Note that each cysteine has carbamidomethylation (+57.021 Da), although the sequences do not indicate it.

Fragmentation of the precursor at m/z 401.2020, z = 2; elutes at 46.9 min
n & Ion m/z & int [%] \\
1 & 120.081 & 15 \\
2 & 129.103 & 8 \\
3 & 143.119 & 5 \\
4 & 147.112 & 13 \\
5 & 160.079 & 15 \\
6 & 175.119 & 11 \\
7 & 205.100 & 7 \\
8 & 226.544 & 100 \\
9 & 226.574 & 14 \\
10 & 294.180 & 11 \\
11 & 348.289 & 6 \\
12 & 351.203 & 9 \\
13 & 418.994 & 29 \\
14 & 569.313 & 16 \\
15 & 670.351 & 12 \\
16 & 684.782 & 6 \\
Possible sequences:
- MTAFGFK - 0.99
Mods: none
Elemental formula: C38H56N8O9S
Calculated monoisotopic mass: 800.3891 Da
Mass error: +0.4 ppm
Explained intensity: 33%
Cleavages seen: 5 of 6
Observed mass: 800.389 Da
Order taken from the database: A3-F4
Marked peaks: y5 = 569.313, imm(F) = 120.081, y1 = 147.112, y6 = 670.351, y2 = 294.180, y3 = 351.203, y1-H2O = 129.103, a2 = 205.100

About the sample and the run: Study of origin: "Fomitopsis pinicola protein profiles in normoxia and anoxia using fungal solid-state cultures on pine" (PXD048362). Material from Fomitopsis pinicola was analysed. Digestion of the proteins employed trypsin. Analysis was carried out on Orbitrap Exploris 480.